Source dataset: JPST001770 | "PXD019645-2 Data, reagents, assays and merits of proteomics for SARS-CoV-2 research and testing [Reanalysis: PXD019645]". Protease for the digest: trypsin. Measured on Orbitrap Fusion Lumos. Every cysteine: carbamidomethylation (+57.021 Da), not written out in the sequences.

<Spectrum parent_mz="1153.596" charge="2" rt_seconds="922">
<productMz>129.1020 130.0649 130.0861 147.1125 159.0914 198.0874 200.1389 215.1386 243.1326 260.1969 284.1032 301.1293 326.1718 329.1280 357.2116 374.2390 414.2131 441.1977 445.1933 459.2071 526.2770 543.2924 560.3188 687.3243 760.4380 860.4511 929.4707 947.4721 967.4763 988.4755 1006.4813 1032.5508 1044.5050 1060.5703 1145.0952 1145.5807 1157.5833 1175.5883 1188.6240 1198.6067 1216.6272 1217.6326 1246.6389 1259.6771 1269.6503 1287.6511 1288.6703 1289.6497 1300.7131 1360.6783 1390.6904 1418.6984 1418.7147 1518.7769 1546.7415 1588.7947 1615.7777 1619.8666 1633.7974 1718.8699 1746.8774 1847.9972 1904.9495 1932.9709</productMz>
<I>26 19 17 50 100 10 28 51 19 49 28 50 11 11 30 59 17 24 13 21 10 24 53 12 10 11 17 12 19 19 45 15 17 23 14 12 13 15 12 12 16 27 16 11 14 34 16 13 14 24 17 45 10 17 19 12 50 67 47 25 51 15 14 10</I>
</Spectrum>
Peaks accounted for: 147.1125 -> y1 +K; 260.1969 -> y2 +I; 374.2390 -> y3 +N; 560.3188 -> y4 +W; 760.4380 -> y6 +SL; 1300.7131 -> y11; 1619.8666 -> y13 +YR; 1847.9972 -> y15 +LD; 1032.5508 -> y17++ +TD; 243.1326 -> b2 +EL; 459.2071 -> b4 +TD; 687.3243 -> b6 +LD; 1006.4813 -> b8 +YR; 1216.6272 -> b10 +PI; 1287.6511 -> b11 +A; 1418.6984 -> b12 +M; 1546.7415 -> b13 +Q; 1633.7974 -> b14 +S; 1746.8774 -> b15 +L; 1932.9709 -> b16 +W; 129.1020 -> y1-H2O; 130.0861 -> y1-NH3; 357.2116 -> y3-NH3; 543.2924 -> y4-NH3; 326.1718 -> b3-H2O; 441.1977 -> b4-H2O; 988.4755 -> b8-H2O; 1198.6067 -> b10-H2O; 1269.6503 -> b11-H2O; 1615.7777 -> b14-H2O; 215.1386 -> a2; 1188.6240 -> a10; 1718.8699 -> a15; 1904.9495 -> a16; 1145.0952 -> precursor-NH3++; 301.1293 -> internal WN; 414.2131 -> internal LWN; 445.1933 -> internal TDLD; 159.0914 -> W immonium
Possible sequences:
#1 ELTDLDYRPIAMQSLWNIK [99%]
Monoisotopic mass: 2305.1777 Da
Matched intensity: 74%
Bonds covered: 13 of 18
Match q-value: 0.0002